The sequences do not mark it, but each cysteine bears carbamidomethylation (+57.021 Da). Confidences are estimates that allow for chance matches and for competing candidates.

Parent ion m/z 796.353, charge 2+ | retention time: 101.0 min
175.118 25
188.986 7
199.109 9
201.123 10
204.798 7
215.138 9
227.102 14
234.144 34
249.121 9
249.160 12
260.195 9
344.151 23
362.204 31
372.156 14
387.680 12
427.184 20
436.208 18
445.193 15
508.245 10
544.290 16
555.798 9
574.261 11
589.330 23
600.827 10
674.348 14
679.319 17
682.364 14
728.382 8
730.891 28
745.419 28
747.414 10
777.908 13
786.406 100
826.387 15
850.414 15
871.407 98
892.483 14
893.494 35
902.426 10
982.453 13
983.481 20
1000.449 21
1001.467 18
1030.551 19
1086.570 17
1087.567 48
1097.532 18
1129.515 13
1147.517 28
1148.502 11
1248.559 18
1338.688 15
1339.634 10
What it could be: {"DDLTFEPHEDAFR": "confident, 99%"}
Formula: C70H98N18O25
Theoretical neutral mass: 1590.6951 Da
Bonds covered: 7 of 12
Protein: Uncharacterized protein (aq_336, O66668)
Protein's organism: Aquifex aeolicus
Cleavage: one end was not made by the enzyme
Order not fixed by the main ion series: D1-L3, H8-E9, D10-F12
Fragment matches: 871.407 (y7), 1147.517 (y9), 175.118 (y1), 1000.449 (y8), 427.184 (b4-H2O), 436.208 (y7²⁺), 1248.559 (y10), 445.193 (b4), 1129.515 (y9-H2O), 387.680 (y6²⁺), 574.261 (y9²⁺), 508.245 (y4)

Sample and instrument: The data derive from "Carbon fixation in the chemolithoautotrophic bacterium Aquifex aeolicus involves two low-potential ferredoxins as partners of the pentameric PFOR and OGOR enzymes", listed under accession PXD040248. The biological material was derived from Aquifex aeolicus. Sample details: strain: VF5; material: cells; medium: SME mineral medium with thiosulfate under H2/CO2; time: late exponential phase; extract: total protein extract (5% SDS), S-Trap digestion. Digestion enzyme: trypsin. The fragmentation method was HCD, and the measurements were made on Q Exactive.